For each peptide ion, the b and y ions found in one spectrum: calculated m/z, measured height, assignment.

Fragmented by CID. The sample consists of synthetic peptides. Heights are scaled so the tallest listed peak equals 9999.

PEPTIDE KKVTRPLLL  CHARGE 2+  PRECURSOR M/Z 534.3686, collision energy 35
[229.160, 45] b4^2+
[245.186, 208] y2
[257.197, 609] b2
[306.216, 12] y5^2+
[356.266, 397] b3
[358.270, 48] y3
[406.274, 100] y7^2+
[412.279, 421] b7^2+
[455.323, 923] y4
[457.313, 93] b4
[468.821, 5629] b8^2+
[470.321, 9999] y8^2+
[611.424, 367] y5
[613.414, 920] b5
[710.467, 64] b6
[712.472, 3127] y6
[811.540, 8725] y7
[823.551, 265] b7
[936.635, 221] b8
[939.635, 4885] y8

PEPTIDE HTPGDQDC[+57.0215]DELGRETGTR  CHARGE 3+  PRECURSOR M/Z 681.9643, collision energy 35
[239.114, 804] b2
[276.167, 148] y2
[282.143, 56] y5^2+
[333.188, 28] y3
[336.167, 63] b3
[360.193, 57] y6^2+
[376.154, 75] b7^2+
[393.188, 35] b4
[434.236, 277] y4
[445.246, 298] y8^2+
[456.169, 196] b8^2+
[508.215, 364] b5
[509.767, 1454] y9^2+
[563.278, 134] y5
[567.281, 209] y10^2+
[578.204, 111] b10^2+
[636.274, 909] b6
[647.296, 1343] y11^2+
[719.379, 8] y6
[751.301, 170] b7
[768.839, 1131] y13^2+
[776.401, 28] y7
[854.863, 216] y15^2+
[856.352, 179] b15^2+
[889.485, 80] y8
[903.390, 9999] y16^2+
[911.331, 76] b8
[953.913, 362] y17^2+
[1018.528, 167] y9
[1026.358, 55] b9
[1155.401, 43] b10
[1293.585, 17] y11

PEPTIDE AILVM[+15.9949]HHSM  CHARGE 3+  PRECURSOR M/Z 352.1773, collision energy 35
[150.058, 15] y1
[185.128, 963] b2
[237.090, 43] y2
[256.108, 12] y4^2+
[298.213, 58] b3
[329.625, 76] y5^2+
[341.191, 82] b6^2+
[374.149, 12] y3
[379.160, 286] y6^2+
[397.281, 15] b4
[409.721, 28] b7^2+
[435.702, 9999] y7^2+
[492.244, 497] y8^2+
[511.208, 21] y4
[544.316, 1] b5
[658.244, 38] y5
[681.375, 1] b6
[757.312, 3] y6
[870.396, 1] y7

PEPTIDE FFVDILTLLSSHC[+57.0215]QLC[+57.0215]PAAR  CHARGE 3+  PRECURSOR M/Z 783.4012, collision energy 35
[246.156, 36] y2
[295.144, 1043] b2
[317.193, 217] y3
[394.213, 308] b3
[408.213, 288] y7^2+
[414.246, 1263] y4
[488.229, 367] y8^2+
[509.239, 539] b4
[556.758, 1992] y9^2+
[574.277, 1534] y5
[600.274, 1849] y10^2+
[622.324, 1328] b5
[643.790, 4416] y11^2+
[687.361, 1698] y6
[687.377, 1698] b12^2+
[700.332, 3164] y12^2+
[735.408, 2429] b6
[756.874, 3650] y13^2+
[767.392, 1882] b13^2+
[807.398, 3984] y14^2+
[815.419, 817] y7
[831.421, 372] b14^2+
[836.455, 893] b7
[863.940, 5566] y15^2+
[887.963, 1521] b15^2+
[920.482, 1852] y16^2+
[949.539, 834] b8
[967.979, 1119] b16^2+
[975.450, 472] y8
[977.995, 4982] y17^2+
[1016.505, 499] b17^2+
[1027.530, 9999] y18^2+
[1052.024, 709] b18^2+
[1062.623, 1606] b9
[1087.542, 621] b19^2+
[1101.064, 478] y19^2+
[1112.509, 356] y9
[1149.655, 513] b10
[1199.541, 55] y10
[1236.688, 51] b11
[1286.573, 30] y11
[1373.746, 172] b12
[1399.657, 35] y12
[1512.741, 34] y13
[1661.836, 61] b14
[1774.920, 43] b15

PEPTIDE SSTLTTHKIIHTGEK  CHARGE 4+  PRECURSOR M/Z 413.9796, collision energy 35
[138.581, 7] y2^2+
[147.113, 458] y1
[167.092, 18] y3^2+
[175.071, 814] b2
[191.099, 9] y5^3+
[217.616, 84] y4^2+
[266.489, 29] y7^3+
[276.119, 41] b3
[276.155, 41] y2
[286.145, 100] y5^2+
[286.156, 100] b8^3+
[309.187, 37] y8^3+
[333.177, 137] y3
[342.687, 87] y6^2+
[354.873, 424] y9^3+
[361.545, 1302] b10^3+
[364.682, 93] b7^2+
[388.556, 378] y10^3+
[422.238, 407] y11^3+
[428.730, 46] b8^2+
[434.225, 207] y4
[459.921, 1218] b13^3+
[459.933, 1218] y12^3+
[463.277, 220] y8^2+
[485.272, 208] b9^2+
[490.251, 139] b5
[493.616, 9999] y13^3+
[502.935, 346] b14^3+
[522.626, 1487] y14^3+
[531.806, 130] y9^2+
[582.330, 197] y10^2+
[591.298, 350] b6
[610.343, 62] b11^2+
[632.854, 934] y11^2+
[684.367, 73] y6
[728.357, 10] b7
[783.436, 10] y14^2+
[797.452, 18] y7
[925.547, 4] y8

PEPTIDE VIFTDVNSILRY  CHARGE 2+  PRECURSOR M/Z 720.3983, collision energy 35
[213.160, 330] b2
[338.182, 1463] y2
[360.228, 335] b3
[383.216, 80] y6^2+
[432.751, 8] y7^2+
[451.266, 1366] y3
[461.276, 290] b4
[490.264, 15] y8^2+
[564.350, 679] y4
[576.303, 636] b5
[614.322, 2654] y10^2+
[629.861, 9999] b11^2+
[651.382, 876] y5
[670.864, 165] y11^2+
[675.371, 767] b6
[765.425, 1748] y6
[789.414, 370] b7
[864.494, 912] y7
[876.446, 237] b8
[979.521, 1086] y8
[989.530, 479] b9
[1080.568, 1146] y9
[1102.614, 723] b10
[1227.637, 2082] y10
[1258.715, 167] b11
[1340.721, 20] y11

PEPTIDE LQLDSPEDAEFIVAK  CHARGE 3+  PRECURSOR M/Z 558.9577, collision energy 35
[159.113, 86] y3^2+
[218.150, 1686] y2
[242.150, 2367] b2
[289.189, 821] y5^2+
[317.218, 2422] y3
[353.710, 608] y6^2+
[355.234, 1061] b3
[389.229, 1610] y7^2+
[430.302, 3560] y4
[446.742, 2202] y8^2+
[470.261, 616] b4
[511.264, 1293] y9^2+
[559.790, 27] y10^2+
[577.371, 9999] y5
[654.346, 2480] b6
[706.413, 9316] y6
[717.362, 2787] y13^2+
[777.451, 7457] y7
[781.391, 990] y14^2+
[783.388, 728] b7
[892.477, 4088] y8
[898.415, 328] b8
[969.452, 414] b9
[1021.520, 549] y9
[1098.495, 84] b10
[1205.605, 20] y11
[1245.563, 93] b11
[1358.647, 11] b12

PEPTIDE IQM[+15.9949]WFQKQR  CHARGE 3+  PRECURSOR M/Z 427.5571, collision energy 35
[152.092, 10] y2^2+
[175.119, 96] y1
[216.140, 39] y3^2+
[242.150, 1132] b2
[280.169, 66] y4^2+
[303.178, 249] y2
[353.703, 328] y5^2+
[389.185, 125] b3
[431.272, 59] y3
[446.743, 614] y6^2+
[520.261, 9999] y7^2+
[559.331, 195] y4
[584.290, 6884] y8^2+
[706.399, 81] y5
[722.333, 70] b5
[850.392, 20] b6
[892.479, 21] y6